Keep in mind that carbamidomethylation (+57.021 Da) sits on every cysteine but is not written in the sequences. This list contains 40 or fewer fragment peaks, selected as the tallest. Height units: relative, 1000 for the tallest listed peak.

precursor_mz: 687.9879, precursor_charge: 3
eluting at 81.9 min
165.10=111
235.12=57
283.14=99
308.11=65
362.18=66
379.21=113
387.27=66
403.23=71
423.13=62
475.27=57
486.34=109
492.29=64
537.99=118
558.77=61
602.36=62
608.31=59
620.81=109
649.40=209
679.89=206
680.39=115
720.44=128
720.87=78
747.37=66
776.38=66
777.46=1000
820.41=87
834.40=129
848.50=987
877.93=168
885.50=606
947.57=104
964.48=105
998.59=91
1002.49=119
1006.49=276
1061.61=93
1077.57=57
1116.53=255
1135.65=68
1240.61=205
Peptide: FCDAQSLPHPNIFSESGR
Confidence in the match: 90%
Not ruled out: none close
Modifications: only the fixed ones; Molecular formula: C89H132N26O29S; Backbone bonds with an ion: 5 of 17; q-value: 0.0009; Peptide ends: one end was not made by the enzyme; Residues the ladder does not order: F1-C2, A4-Q5, S6-L7, P8-H9, P10-R18
Fragment assignments:
ion	m/z
y9	1006.49
y11	1240.61
y11^2+	620.81
y13^2+	720.87
y15^2+	820.41
y16^2+	877.93
b2	308.11
b3	423.13
y14-NH3^2+	776.38

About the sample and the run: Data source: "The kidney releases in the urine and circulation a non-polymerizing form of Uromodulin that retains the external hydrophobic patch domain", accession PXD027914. Sample details: organism: Homo sapiens; method: Orbitrap Fusion Lumos, trypsin digest, EThcD. Digestion was done with trypsin. Acquired with HCD fragmentation.